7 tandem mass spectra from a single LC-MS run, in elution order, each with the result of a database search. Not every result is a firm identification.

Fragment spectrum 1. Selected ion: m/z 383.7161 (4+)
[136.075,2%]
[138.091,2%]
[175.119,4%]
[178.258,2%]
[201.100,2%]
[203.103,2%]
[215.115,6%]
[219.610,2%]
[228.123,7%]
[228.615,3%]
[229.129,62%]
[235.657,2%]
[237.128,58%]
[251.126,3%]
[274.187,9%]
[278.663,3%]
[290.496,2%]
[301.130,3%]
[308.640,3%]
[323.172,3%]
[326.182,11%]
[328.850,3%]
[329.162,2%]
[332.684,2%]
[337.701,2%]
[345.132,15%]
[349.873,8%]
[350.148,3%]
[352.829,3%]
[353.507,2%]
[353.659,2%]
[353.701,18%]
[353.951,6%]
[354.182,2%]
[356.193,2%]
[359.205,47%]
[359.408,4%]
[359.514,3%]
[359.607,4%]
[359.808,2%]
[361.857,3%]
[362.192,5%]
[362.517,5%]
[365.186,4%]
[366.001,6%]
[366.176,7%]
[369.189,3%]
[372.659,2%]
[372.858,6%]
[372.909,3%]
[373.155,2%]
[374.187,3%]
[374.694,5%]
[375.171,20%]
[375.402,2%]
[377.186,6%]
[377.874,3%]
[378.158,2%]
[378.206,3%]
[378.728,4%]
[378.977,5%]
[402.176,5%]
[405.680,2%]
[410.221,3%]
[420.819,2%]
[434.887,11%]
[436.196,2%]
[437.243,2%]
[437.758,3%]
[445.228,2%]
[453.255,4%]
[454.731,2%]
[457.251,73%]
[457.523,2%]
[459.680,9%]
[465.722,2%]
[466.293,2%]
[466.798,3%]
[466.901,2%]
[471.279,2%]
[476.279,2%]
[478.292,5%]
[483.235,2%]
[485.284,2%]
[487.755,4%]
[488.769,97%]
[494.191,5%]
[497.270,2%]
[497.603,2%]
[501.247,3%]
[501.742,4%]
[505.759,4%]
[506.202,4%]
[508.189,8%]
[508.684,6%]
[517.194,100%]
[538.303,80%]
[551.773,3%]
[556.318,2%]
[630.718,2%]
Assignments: y1 at 175.119, y4 at 457.251, y4++ at 229.129, y5 at 556.318, y5++ at 278.663, b8++ at 453.255, b9++ at 488.769, b9+++ at 326.182, b10++ at 538.303, b10+++ at 359.205, y2-NH3 at 215.115, internal-VQGA at 356.193
Proposed sequence: LRHDVVQGAVPQGR
Match confidence: 0.50
Close rivals: none in contention
Neutral mass: 1530.835 Da

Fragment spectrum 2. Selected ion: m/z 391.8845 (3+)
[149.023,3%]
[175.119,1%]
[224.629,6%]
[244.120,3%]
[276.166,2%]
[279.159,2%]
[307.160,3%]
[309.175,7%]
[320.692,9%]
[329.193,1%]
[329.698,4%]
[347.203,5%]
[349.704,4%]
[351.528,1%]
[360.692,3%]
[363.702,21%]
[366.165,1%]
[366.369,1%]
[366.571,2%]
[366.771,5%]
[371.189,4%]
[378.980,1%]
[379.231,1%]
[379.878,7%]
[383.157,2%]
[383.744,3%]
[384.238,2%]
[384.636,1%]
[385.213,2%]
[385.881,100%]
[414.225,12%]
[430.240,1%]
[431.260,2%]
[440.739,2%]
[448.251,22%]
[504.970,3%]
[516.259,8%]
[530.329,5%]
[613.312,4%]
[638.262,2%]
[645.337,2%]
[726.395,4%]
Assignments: y1 at 175.119, y2 at 276.166, y3 at 347.203, y4 at 448.251, y4++ at 224.629, y6++ at 329.698, b4 at 516.259, b5 at 613.312, b5++ at 307.160, b6 at 726.395, b6++ at 363.702, b7++ at 414.225, y3-H2O at 329.193, y4-H2O at 430.240, y6-H2O++ at 320.692, y7-H2O++ at 385.213, b8-H2O++ at 440.739, p-H2O+++ at 385.881
Proposed sequence: RVMEPLTATR
Match confidence: 0.99
Close rivals: none in contention
Chemical formula: C49H88N16O15S; Precursor error: -1.6 ppm; Source protein: Suppressor of SWI4 1 homolog (Ppan, Q91YU8); Neutral mass: 1172.632 Da; Order not shown by the fragments: R1-E4

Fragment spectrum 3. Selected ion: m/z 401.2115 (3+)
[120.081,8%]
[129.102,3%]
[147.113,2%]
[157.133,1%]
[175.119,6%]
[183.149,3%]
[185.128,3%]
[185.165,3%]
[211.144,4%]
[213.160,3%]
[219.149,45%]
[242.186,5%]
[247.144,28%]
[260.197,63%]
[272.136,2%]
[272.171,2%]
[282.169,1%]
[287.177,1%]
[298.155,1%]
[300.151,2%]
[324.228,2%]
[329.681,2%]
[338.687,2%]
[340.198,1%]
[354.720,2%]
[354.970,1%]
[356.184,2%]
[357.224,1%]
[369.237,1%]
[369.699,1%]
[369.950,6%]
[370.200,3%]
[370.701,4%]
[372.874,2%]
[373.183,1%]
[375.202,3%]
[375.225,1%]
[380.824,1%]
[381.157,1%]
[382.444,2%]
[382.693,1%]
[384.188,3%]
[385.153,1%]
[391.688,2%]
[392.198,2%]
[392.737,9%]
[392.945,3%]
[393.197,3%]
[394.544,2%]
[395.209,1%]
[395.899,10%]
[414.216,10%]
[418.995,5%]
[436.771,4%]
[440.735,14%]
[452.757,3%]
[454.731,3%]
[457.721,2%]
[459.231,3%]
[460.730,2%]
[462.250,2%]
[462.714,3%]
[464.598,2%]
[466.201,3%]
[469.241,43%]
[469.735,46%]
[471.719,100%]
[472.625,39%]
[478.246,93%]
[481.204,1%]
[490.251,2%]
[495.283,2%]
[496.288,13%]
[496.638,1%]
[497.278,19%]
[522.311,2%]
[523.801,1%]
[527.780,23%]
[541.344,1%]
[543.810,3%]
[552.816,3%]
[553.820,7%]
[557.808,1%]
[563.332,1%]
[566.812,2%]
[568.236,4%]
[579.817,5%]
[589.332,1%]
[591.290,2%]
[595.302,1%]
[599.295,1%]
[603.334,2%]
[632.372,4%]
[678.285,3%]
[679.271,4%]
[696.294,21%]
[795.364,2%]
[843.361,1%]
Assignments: y1 at 147.113, y2 at 260.197, y3 at 375.225, y4 at 490.251, y5 at 603.334, y6++ at 370.701, y7++ at 414.216, y8++ at 478.246, y9++ at 527.780, b2 at 247.144, b3 at 375.202, b5 at 599.295, b5++ at 300.151, b8++ at 471.719, y1-H2O at 129.102, y2-H2O at 242.186, y8-H2O++ at 469.241, y8-NH3++ at 469.735, b8-H2O++ at 462.714, a2 at 219.149, p-H2O+++ at 395.209, internal-HLDD at 481.204, F immonium at 120.081
Proposed sequence: FVQSHLDDLK
Match confidence: 0.99
Close rivals: none in contention
Chemical formula: C54H84N14O17; Precursor error: -1.0 ppm; Source protein: RRP12-like protein (Rrp12, Q6P5B0); Neutral mass: 1200.613 Da; Order not shown by the fragments: none

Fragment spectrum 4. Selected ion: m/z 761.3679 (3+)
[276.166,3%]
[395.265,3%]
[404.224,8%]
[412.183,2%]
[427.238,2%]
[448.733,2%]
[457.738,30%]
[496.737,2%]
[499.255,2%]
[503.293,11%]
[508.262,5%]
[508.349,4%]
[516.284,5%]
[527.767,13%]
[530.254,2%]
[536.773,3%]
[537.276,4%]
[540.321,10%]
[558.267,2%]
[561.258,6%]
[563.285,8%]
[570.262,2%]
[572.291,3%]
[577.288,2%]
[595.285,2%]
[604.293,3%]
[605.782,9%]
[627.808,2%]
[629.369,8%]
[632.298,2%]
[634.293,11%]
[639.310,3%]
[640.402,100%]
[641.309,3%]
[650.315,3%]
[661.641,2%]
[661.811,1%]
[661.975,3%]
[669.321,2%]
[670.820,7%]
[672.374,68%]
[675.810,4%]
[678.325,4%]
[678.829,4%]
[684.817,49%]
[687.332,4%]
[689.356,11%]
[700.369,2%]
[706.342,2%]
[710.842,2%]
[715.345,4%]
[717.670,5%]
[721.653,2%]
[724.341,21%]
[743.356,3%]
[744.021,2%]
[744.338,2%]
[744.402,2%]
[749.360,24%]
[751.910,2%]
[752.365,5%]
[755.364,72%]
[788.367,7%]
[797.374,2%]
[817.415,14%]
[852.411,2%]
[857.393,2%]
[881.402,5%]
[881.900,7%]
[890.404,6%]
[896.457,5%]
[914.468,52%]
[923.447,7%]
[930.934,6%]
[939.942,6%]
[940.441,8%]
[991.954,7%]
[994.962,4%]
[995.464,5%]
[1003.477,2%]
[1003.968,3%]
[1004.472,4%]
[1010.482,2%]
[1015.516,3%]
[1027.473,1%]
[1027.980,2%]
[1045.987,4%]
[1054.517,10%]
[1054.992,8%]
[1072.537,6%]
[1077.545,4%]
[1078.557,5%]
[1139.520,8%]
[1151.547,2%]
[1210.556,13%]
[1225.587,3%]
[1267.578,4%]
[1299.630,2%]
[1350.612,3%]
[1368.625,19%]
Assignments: y2 at 276.166, y3 at 404.224, y4 at 503.293, y6 at 689.356, y7 at 817.415, y8 at 914.468, y8++ at 457.738, y9 at 1015.516, y9++ at 508.262, y10 at 1072.537, y10++ at 536.773, y11++ at 572.291, b8 at 852.411, b9 at 923.447, b10 at 1010.482, b11 at 1139.520, b12 at 1210.556, b13 at 1267.578, b14 at 1368.625, y8-H2O at 896.457, y8-H2O++ at 448.733, y9-H2O++ at 499.255, y10-H2O at 1054.517, y10-H2O++ at 527.767, y11-H2O++ at 563.285, y12-H2O++ at 627.808, y19-H2O++ at 991.954, y20-H2O++ at 1027.473, b14-H2O at 1350.612, p-H2O+++ at 755.364, internal-PQGE at 412.183, internal-PQGEVQ at 639.310, y20-H2O++ isotope at 1027.980
Proposed sequence: LPAPQEDTASEAGTPQGEVQTR
Match confidence: 0.98
Close rivals: none in contention
Chemical formula: C94H152N28O38; Precursor error: -0.2 ppm; Source protein: RNA-binding protein Raly (Raly, Q64012); Neutral mass: 2281.082 Da; Order not shown by the fragments: L1-T8, G17-E18, T21-R22

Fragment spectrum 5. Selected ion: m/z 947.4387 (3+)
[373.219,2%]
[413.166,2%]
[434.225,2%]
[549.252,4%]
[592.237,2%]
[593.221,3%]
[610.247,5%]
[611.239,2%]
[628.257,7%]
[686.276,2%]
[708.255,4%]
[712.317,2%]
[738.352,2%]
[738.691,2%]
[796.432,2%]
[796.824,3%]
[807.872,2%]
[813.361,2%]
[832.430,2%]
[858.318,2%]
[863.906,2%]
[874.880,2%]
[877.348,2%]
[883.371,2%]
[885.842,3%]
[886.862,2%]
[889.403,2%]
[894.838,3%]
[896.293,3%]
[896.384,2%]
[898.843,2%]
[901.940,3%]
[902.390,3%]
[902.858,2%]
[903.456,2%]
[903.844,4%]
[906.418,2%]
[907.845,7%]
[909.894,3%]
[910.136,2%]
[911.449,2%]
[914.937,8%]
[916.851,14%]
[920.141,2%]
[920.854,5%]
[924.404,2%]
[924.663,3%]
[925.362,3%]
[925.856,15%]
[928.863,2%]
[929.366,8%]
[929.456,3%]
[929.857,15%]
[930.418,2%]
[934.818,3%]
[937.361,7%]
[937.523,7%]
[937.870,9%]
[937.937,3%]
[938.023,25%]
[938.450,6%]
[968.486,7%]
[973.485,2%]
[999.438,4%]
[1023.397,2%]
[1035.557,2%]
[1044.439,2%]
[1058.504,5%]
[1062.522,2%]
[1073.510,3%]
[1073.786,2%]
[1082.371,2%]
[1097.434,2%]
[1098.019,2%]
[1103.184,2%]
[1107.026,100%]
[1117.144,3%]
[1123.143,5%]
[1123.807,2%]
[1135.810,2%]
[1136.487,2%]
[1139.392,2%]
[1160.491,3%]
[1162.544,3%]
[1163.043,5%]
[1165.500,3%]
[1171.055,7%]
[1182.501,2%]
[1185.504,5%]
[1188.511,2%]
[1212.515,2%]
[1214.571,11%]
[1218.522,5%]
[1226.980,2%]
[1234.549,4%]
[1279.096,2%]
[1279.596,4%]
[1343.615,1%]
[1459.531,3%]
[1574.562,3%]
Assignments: y3 at 373.219, y12 at 1343.615, y15++ at 807.872, y16++ at 889.403, y19++ at 1058.504, y20++ at 1107.026, y21++ at 1171.055, y22++ at 1214.571, y23++ at 1279.096, b4 at 413.166, b6 at 628.257, b23++ at 1234.549, y20-H2O++ at 1098.019, y21-NH3++ at 1162.544, b6-H2O at 610.247, b12-H2O at 1279.596, y21-NH3++ isotope at 1163.043
Proposed sequence: GPEESQPPQLYAAEDDETPAARDPTR
Match confidence: 0.90
Close rivals: none in contention
Chemical formula: C119H182N34O47; Precursor error: +1.6 ppm; Source protein: Exosome complex component MTR3 (Exosc6, Q8BTW3); Neutral mass: 2839.294 Da; Order not shown by the fragments: G1-E3, P8-L10, A12-E14, D15-D23, P24-R26

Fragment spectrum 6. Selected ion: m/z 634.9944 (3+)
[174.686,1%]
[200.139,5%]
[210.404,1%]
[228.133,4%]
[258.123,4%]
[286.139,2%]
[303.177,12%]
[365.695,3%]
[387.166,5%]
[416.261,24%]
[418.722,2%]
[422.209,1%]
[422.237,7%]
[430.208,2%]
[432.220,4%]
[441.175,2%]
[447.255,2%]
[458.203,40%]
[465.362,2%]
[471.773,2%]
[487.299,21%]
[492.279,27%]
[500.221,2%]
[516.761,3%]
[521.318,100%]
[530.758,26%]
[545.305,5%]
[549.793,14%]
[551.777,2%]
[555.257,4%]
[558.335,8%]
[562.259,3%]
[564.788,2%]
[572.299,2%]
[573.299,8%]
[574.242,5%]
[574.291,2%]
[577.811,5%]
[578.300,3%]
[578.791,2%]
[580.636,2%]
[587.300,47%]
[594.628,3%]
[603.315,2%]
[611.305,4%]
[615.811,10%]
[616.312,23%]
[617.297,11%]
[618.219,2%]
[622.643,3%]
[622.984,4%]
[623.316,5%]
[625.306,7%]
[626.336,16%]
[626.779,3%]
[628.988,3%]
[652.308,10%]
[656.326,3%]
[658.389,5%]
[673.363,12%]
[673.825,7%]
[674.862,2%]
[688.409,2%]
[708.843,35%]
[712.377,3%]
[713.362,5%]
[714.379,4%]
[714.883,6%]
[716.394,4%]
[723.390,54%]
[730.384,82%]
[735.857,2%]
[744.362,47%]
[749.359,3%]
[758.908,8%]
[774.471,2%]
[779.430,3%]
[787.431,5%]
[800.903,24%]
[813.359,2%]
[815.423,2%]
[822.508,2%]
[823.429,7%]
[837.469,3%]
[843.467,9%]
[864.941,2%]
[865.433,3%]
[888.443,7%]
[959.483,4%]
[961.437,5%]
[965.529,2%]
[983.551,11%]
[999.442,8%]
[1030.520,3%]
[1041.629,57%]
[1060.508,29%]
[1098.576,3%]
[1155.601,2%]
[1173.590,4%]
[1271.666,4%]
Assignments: y2 at 303.177, y3 at 416.261, y4 at 487.299, y5 at 558.335, y6 at 673.363, y7 at 730.384, y7++ at 365.695, y8 at 843.467, y8++ at 422.237, y9++ at 471.773, y11++ at 577.811, y12++ at 626.336, y13++ at 674.862, y14++ at 723.390, y15++ at 758.908, y16++ at 823.429, b2 at 258.123, b3 at 387.166, b4 at 458.203, b5 at 555.257, b6 at 652.308, b7 at 749.359, b9 at 961.437, b10 at 1060.508, b11 at 1173.590, y7-H2O at 712.377, y7-NH3 at 713.362, y14-H2O++ at 714.379, y14-NH3++ at 714.883, a4 at 430.208, p-H2O+++ at 628.988, internal-LGD at 286.139, internal-PPPPDV at 603.315
Proposed sequence: WAEAPPPPDVLGDAALQR
Match confidence: 0.99
Close rivals: none in contention
Chemical formula: C86H131N23O26; Precursor error: -1.2 ppm; Source protein: Programmed cell death protein 7 (Pdcd7, Q9WTY1); Neutral mass: 1901.961 Da; Order not shown by the fragments: W1-A2, P8-D9, Q17-R18

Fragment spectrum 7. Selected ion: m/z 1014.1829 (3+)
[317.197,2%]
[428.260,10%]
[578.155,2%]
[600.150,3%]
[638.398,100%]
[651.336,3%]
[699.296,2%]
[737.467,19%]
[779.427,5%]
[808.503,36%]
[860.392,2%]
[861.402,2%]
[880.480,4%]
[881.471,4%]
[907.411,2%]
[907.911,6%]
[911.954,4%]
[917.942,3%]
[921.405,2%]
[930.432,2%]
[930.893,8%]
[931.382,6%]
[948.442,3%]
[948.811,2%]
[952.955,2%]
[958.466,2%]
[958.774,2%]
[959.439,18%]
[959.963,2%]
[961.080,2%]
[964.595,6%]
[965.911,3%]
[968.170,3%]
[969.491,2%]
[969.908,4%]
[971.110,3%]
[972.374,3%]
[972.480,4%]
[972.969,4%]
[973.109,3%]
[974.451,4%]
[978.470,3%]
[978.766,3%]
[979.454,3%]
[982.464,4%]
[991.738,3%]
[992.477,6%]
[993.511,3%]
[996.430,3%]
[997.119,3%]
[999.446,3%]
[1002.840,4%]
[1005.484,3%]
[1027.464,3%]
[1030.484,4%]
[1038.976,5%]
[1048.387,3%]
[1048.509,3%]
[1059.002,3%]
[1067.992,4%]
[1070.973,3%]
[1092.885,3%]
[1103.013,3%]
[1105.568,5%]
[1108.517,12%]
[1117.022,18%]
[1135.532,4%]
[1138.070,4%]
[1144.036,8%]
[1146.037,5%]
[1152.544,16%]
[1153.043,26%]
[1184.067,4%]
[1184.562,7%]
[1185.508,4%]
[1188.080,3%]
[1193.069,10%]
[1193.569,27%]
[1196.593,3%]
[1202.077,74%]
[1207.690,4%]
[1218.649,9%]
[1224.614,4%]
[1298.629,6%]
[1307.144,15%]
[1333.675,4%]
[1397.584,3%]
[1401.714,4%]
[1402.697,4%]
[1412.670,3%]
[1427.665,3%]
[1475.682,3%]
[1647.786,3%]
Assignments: y4 at 428.260, y6 at 638.398, y7 at 737.467, y8 at 808.503, y10 at 964.595, y12 at 1207.690, y18++ at 911.954, b9 at 992.477, b10 at 1105.568, b11 at 1218.649, b12 at 1333.675, b15 at 1647.786, b19++ at 1038.976, b21++ at 1117.022, b22++ at 1152.544, b23++ at 1202.077, b25++ at 1307.144, b21-NH3++ at 1108.517, b22-NH3++ at 1144.036, b23-H2O++ at 1193.069, b23-NH3++ at 1193.569, b25-NH3++ at 1298.629, b22++ isotope at 1153.043
Proposed sequence: KMTEFGNLALIDQDAGEENGVAVPLPGVR
Match confidence: 0.90
Close rivals: none in contention
Chemical formula: C132H214N36O44S; Precursor error: -2.2 ppm; Source protein: Periodic tryptophan protein 2 homolog (Pwp2, Q8BU03); Neutral mass: 3039.527 Da; Order not shown by the fragments: K1-A9, Q13-A15, G16-E17, E18-N19, G20-V21, P24-L25, P26-R29

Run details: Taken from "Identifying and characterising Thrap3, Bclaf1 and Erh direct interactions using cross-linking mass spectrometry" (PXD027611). Sampled organism(s): Mus musculus. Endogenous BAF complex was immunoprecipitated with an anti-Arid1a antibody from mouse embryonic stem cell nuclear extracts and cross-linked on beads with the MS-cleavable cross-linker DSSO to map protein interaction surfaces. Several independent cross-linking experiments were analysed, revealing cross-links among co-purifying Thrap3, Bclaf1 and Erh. Sample details: strain: mouse embryonic stem cells; material: nuclear extract; treatment: DSSO cross-linking; extract: anti-ARID1A immunoprecipitation, high-pH reversed-phase fractionated. The protease used was trypsin. Recorded with CID fragmentation (instrument: Orbitrap Fusion Lumos).